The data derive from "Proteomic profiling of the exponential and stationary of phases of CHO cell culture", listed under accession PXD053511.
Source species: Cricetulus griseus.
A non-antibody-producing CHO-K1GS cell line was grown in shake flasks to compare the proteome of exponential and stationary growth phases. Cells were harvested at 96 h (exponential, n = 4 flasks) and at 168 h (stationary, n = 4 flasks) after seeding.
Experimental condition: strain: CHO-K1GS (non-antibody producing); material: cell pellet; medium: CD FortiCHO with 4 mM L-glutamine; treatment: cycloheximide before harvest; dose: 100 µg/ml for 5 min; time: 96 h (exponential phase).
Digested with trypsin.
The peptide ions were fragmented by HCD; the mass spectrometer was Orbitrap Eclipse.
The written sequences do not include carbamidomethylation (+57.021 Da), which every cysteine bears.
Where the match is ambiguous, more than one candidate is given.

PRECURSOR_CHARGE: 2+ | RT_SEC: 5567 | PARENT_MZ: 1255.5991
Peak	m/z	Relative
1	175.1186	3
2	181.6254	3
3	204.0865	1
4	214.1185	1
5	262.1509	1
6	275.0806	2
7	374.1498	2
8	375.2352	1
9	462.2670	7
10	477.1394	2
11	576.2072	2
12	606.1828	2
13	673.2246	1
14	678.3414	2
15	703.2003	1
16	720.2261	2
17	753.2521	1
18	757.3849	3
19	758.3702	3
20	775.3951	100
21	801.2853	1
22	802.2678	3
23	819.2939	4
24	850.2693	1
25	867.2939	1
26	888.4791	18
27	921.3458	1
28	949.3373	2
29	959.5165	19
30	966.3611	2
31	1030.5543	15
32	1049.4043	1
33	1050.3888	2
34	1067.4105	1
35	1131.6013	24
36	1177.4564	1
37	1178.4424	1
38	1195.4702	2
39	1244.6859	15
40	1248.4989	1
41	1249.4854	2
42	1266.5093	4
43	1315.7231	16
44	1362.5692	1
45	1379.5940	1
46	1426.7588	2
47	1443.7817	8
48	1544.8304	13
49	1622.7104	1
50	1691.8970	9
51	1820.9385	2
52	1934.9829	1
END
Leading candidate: VNCSDNEFTQALTAAIPSESLSR
Conf.: 0.99
Mods: only the fixed ones
Theoretical neutral mass: 2509.1755 Da
Error: +3.3 ppm
Explained intensity: 95%
Bond coverage: 19 of 22
Marked peaks: 175.1186 = y1; 214.1185 = b2; 262.1509 = y2; 275.0806 = int NC; 374.1498 = b3; 375.2352 = y3; 462.2670 = y4; 477.1394 = int NCSD; 576.2072 = b5; 673.2246 = b6-NH3; 678.3414 = y6; 757.3849 = y7-H2O; 758.3702 = y7-NH3; 775.3951 = y7; 801.2853 = b7-H2O; 802.2678 = b7-NH3; 819.2939 = b7; 888.4791 = y8; 949.3373 = b8-NH3; 959.5165 = y9; 966.3611 = b8; 1030.5543 = y10; 1049.4043 = b9-H2O; 1050.3888 = b9-NH3; 1067.4105 = b9; 1131.6013 = y11; 1177.4564 = b10-H2O; 1178.4424 = b10-NH3; 1195.4702 = b10; 1244.6859 = y12; 1248.4989 = b11-H2O; 1249.4854 = b11-NH3; 1266.5093 = b11; 1315.7231 = y13; 1362.5692 = b12-NH3; 1379.5940 = b12; 1426.7588 = y14-NH3; 1443.7817 = y14; 1544.8304 = y15; 1622.7104 = b15; 1691.8970 = y16; 1820.9385 = y17; 1934.9829 = y18